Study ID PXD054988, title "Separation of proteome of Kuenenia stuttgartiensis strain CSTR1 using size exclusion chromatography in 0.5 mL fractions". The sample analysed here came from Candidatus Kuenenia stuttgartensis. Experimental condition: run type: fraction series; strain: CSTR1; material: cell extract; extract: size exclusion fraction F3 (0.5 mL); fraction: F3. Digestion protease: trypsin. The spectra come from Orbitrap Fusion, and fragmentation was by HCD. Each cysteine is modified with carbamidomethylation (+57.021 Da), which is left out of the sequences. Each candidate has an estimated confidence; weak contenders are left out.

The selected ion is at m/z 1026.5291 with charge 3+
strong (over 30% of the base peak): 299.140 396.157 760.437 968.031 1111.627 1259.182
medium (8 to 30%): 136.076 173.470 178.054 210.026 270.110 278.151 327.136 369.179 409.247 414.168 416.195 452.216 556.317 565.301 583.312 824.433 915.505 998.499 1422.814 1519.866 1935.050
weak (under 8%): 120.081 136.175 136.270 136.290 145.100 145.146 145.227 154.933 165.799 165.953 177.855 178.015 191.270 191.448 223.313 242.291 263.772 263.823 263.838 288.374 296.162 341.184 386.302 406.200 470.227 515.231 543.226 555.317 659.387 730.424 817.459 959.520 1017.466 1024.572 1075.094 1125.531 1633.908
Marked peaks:
ion	m/z
y6	659.387
y7 +A	730.424
y10 +GGA	915.505
y12 +PV	1111.627
y12 2+	556.317
y15 +PTI	1422.814
y16 +P	1519.866
y16 2+	760.437
y17 +N	1633.908
y17 2+	817.459
y20 +PGF	1935.050
y20 2+	968.031
y21 2+ +L	1024.572
y22 2+ +T	1075.094
y26 2+	1259.182
b2 +YY	327.136
b3 +S	414.168
y20-NH3 2+	959.520
b3-H2O	396.157
b4-H2O	543.226
b10-H2O	1125.531
a2	299.140
int PGD	270.110
int PPT-H2O	278.151
int PPT	296.162
int PGDV	369.179
int PPTI	409.247
int PGFN	416.195
int PGDVT	470.227
int PGDVTL	583.312
F immonium	120.081
Y immonium	136.076
Candidates:
* YYSFPGDVTLPGFNPPTIPVGGAATGTRPK (prob. 0.90)
Modified residues: none
Elemental formula: C143H213N35O41
Calculated mass: 3076.5658 Da
Precursor error: -0.1 ppm
Explained intensity: 74%
Precursor neutral mass: 3076.565 Da
Residues whose order the peaks leave open: P5-V8, P11-F13, P16-I18, P19-V20, G21-A23, T25-K30